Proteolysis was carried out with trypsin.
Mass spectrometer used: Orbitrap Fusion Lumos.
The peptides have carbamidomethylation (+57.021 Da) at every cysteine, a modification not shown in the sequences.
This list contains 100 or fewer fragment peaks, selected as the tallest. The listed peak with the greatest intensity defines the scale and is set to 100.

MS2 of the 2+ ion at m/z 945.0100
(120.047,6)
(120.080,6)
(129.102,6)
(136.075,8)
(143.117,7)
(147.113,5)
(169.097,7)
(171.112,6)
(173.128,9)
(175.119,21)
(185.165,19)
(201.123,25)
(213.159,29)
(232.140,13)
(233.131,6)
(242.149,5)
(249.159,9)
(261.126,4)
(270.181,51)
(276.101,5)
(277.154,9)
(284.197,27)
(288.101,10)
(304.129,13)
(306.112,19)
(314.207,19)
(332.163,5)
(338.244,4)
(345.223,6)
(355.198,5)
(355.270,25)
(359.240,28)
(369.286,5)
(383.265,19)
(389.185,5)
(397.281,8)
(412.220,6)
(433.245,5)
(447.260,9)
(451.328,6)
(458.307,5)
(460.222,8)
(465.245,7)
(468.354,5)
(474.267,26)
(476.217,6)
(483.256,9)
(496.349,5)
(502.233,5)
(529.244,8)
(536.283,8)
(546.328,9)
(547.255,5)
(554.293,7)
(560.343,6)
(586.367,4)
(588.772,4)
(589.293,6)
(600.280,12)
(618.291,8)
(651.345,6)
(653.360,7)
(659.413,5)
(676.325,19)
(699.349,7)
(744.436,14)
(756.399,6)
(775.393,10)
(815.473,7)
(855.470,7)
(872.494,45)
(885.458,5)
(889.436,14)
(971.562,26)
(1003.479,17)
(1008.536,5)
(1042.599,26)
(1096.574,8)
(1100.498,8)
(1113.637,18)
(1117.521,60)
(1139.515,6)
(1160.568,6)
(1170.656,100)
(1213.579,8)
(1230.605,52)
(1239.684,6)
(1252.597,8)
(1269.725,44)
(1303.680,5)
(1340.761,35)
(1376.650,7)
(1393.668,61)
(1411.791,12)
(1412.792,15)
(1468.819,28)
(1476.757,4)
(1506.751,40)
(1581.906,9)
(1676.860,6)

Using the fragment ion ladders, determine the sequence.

The precursor m/z of 945.0100 at charge 2+ translates to a neutral mass of 1888.005 Da.

Here is the y series, read from the C-terminus and starting from water plus a proton (19.018):
y1 175.119: +156.101 = R
y3 359.240: +184.121 = possibly A + L/I
y4 474.267: +115.027 = D
y5 589.293: +115.026 = D
y6 676.325: +87.032 = S
y7 775.393: +99.068 = V
y8 889.436: +114.043 = N
y9 1003.479: +114.043 = N
y10 1117.521: +114.042 = N
y11 1230.605: +113.084 = L/I
y12 1393.668: +163.063 = Y
y13 1506.751: +113.083 = L/I
y15 1676.860: +170.109 = possibly A + V, or G + L/I
Whole peptide (MH+) minus the last y ion: 212.15 = possibly L/I + V

The b ions, taken from the N-terminus, build up from a proton (1.007):
b2 213.159: +212.152 = possibly L/I + V
b3 270.181: +57.022 = G
b4 383.265: +113.084 = L/I
b5 496.349: +113.084 = L/I
b6 659.413: +163.064 = Y

What the steps support is <212.152>GLLYLNNNVSDD<184.121>R; they leave the rest open. I and L are not distinguished.

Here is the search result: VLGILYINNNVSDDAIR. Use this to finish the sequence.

212.152 Da is VL, whose residues add up to 212.152.
184.121 Da is AI, whose residues add up to 184.121.
The peptide's calculated mass is 1888.005 Da.

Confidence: 99%
Annotation: 1393.668 y12, 1117.521 y10, 1230.605 y11, 270.181 b3, 1506.751 y13, 213.159 b2, 359.240 y3, 284.197 internal-LGI, 474.267 y4, 355.270 a4, 175.119 y1, 185.165 a2, 676.325 y6, 383.265 b4, 1003.479 y9, 889.436 y8, 775.393 y7, 447.260 internal-GILY, 136.075 imm Y, 397.281 internal-LGIL, 1100.498 y10-NH3, 1213.579 y11-NH3, 1376.650 y12-NH3, 589.293 y5, 1676.860 y15, 496.349 b5, 468.354 a5, 659.413 b6
Looks chimeric with: GTM[Oxidation]IGAAVGAAVGAGTGALIGR, charge 2, m/z 944.01; its peaks: 232.140 y2, 306.112 b3, 345.223 y3, 458.307 y4, 476.217 b5, 547.255 b6, 586.367 y6, 618.291 b7, 744.436 y8, 815.473 y9, 872.494 y10, 971.562 y11, 1042.599 y12, 1113.637 y13, 1170.656 y14, 1269.725 y15, 1340.761 y16, 1411.791 y17, 1468.819 y18, 1581.906 y19